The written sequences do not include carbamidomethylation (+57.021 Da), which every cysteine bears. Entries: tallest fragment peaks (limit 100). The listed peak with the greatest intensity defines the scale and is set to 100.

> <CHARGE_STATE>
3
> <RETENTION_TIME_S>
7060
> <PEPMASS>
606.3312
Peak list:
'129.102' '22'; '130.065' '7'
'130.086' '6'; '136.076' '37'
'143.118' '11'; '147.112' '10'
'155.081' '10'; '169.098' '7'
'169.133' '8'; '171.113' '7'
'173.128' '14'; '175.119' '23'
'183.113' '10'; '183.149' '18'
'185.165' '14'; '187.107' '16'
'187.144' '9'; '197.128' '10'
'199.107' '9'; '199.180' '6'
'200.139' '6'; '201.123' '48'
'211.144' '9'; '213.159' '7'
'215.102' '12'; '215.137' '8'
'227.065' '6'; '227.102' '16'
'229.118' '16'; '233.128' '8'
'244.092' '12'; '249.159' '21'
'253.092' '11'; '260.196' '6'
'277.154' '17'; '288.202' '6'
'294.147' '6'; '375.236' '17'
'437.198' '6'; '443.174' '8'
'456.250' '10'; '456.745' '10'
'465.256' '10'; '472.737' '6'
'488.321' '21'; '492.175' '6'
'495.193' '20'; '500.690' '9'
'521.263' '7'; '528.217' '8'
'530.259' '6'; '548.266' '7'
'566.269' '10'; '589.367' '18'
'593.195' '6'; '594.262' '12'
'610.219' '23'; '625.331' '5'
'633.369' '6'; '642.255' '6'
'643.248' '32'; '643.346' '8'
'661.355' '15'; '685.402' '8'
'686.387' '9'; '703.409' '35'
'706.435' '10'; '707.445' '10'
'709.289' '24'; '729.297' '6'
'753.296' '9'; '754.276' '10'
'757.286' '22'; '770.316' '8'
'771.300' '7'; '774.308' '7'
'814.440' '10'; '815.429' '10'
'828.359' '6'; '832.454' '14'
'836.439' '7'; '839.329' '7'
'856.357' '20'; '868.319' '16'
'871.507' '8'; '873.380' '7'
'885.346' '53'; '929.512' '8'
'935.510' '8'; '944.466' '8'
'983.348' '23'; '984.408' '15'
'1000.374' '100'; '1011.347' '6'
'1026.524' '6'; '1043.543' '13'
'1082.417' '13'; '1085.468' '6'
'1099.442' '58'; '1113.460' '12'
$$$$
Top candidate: LPTTTFIGGPENTLSLR (confidence 99%)
PTMs: none
Formula: C81H133N21O26
Theoretical neutral mass: 1815.9731 Da
Matched intensity: 20%
Species: Mus musculus
Order not shown by the fragments: L1-P2, T3-F6
Identified fragments: y1 (175.119), y2 (288.202), y3 (375.236), y4 (488.321), y5 (589.367), y6 (703.409), y7 (832.454), y8 (929.512), y8(2+) (465.256), y10 (1043.543), b2 (211.144), b6 (661.355), y6-18 (685.402), y6-17 (686.387), y7-18 (814.440), y7-17 (815.429), y8-18(2+) (456.250), y8-17(2+) (456.745), y10-17 (1026.524), b6-18 (643.346), a2 (183.149)

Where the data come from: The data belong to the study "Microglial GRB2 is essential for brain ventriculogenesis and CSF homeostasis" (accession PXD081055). This sample is of Mus musculus origin. Sample details: material: whole brain; genotype: wild type (Grb2 fl/fl control). Proteolysis: trypsin. MS instrument: Q Exactive Plus | fragmentation: HCD.